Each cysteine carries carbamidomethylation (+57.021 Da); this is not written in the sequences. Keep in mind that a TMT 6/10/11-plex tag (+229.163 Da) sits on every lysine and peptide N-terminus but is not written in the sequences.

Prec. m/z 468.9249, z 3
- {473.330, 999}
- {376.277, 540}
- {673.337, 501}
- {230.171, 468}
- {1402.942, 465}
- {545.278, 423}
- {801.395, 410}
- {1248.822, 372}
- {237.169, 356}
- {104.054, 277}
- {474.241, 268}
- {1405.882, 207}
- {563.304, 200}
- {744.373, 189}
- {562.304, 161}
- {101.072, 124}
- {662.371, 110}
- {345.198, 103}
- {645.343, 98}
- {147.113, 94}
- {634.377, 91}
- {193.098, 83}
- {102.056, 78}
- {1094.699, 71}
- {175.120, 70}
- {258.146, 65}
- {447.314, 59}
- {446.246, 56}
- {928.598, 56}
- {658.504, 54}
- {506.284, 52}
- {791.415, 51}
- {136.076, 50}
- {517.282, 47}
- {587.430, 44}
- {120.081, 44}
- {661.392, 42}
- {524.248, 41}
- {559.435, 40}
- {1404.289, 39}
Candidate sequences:
1) DEAQAGMPK: near certain, 99%
Calculated monoisotopic mass: 1403.7484 Da
Mass error: +3.1 ppm
Intensity explained: 66%
Bond coverage: 8 of 8
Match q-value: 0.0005
Source protein: EF-hand domain-containing protein (H16_B1628, Q0K0R1)
Residues: 71-79
Neutral mass: 1403.753 Da
Order not shown by the fragments: none
Assigned peaks:
mz,ion
101.07,immonium Q
102.06,immonium E
104.05,immonium M
230.17,whole tag
237.17,y2(2+)
345.20,b1
376.28,y1
446.25,a2
473.33,y2
474.24,b2
517.28,a3
545.28,b3
645.34,a4
661.39,y4
673.34,b4
744.37,b5
801.40,b6

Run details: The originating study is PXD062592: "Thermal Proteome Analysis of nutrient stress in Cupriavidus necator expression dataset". Derived from Cupriavidus necator H16. Sample details: strain: H16; material: cells. The peptides come from proteins digested with trypsin. The data come from Q Exactive. Charge deconvolution was applied to those fragments whose charge was readable.